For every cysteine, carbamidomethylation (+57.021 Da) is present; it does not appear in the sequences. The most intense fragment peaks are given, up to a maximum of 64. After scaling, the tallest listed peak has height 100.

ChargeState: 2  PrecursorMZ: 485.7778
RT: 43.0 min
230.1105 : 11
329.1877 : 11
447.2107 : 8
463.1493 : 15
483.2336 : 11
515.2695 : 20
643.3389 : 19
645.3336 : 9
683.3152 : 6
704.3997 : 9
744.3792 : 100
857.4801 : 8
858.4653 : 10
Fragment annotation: y3 329.1877, y4 515.2695, y5 643.3389, y6 744.3792
Assignment: IITQWPGR, 0.99
Mods: none | Precursor mass error: +1.5 ppm | Bond coverage: 4 of 7 | Stretches of unproven order: P6-R8

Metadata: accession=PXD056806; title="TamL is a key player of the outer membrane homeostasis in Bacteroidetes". The sample analysed here came from Flavobacterium johnsoniae. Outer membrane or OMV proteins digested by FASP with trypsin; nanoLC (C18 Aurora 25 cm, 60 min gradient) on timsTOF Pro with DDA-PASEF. Conditions of this sample: medium: CYE medium. The protease used was trypsin. Source instrument: timsTOF Pro.